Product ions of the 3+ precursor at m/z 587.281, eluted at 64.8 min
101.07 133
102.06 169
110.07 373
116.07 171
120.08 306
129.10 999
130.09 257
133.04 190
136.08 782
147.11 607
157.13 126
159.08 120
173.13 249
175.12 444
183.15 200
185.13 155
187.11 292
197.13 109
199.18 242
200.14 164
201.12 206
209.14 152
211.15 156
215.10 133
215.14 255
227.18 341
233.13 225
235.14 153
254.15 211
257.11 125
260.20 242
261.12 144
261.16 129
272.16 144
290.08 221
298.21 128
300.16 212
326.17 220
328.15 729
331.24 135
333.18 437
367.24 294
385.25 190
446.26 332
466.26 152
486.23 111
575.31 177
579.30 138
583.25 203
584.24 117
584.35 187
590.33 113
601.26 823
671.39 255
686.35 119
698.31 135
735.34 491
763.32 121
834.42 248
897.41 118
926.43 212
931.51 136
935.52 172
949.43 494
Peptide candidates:
1. AKGDNDPLDVC[+57.0215]EIGEK (prob. 99%)
Mods: carbamidomethylation on C11 | Molecular formula: C72H118N20O29S | Monoisotopic mass: 1758.8094 Da | Share of listed intensity explained: 41% | Species: Candida albicans | Measured neutral mass: 1758.821 Da
Identified fragments: [(102.06, "Imm-E"), (120.08, "b3-18(2+)"), (129.10, "y1-18"), (130.09, "y1-17"), (133.04, "Imm-C(cam)"), (147.11, "y1"), (200.14, "b2"), (300.16, "int(EIG)"), (326.17, "int(DPL)"), (333.18, "y3"), (446.26, "y4"), (486.23, "b5"), (575.31, "y5"), (583.25, "b6-18"), (601.26, "b6"), (698.31, "b7"), (735.34, "y6"), (926.43, "b9"), (949.43, "y8")]

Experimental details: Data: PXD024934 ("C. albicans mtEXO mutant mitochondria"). The sample was prepared from Candida albicans. The sample: material: isolated mitochondria; extract: FASP trypsin digest. The peptides result from digestion with trypsin. MS/MS on LTQ Orbitrap Elite, fragmentation by HCD.